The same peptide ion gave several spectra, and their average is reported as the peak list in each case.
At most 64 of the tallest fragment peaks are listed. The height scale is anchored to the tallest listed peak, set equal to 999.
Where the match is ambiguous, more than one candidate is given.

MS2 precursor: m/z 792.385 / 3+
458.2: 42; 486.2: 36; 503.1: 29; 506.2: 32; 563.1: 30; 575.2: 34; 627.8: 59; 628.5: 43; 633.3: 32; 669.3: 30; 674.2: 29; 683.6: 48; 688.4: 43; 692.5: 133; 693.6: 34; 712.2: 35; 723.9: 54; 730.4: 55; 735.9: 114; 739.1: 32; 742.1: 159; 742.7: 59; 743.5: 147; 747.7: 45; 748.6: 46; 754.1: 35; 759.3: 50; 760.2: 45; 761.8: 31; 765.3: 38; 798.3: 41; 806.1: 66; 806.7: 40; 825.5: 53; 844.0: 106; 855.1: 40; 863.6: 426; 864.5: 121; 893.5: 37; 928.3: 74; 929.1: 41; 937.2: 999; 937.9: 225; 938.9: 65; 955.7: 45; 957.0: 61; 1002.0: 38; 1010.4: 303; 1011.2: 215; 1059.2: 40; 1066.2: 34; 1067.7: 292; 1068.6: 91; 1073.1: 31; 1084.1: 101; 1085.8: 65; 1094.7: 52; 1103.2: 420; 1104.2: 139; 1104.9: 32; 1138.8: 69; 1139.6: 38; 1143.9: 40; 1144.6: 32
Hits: {"VAANFFDQVENEWHLEAISR": "99%"}
Formula: C107H155N29O33 | Theoretical neutral mass: 2374.1342 Da | Intensity explained: 50% | Order taken from the database: V1-A2, E10-W13, E16-R20
Assignments: y5 at 575.2, y6 at 688.4, y11 2+ at 692.5, y18 3+ at 735.9, y12 2+ at 742.1, b7 at 765.3, y7 at 825.5, y14 2+ at 863.6, b8 at 893.5, y15 2+ at 937.2, y16 2+ at 1010.4, y17 2+ at 1067.7, y18 2+ at 1103.2

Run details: organism=Escherichia coli. MS/MS fragmentation: CID. Fragment tolerance: 0.5 m/z.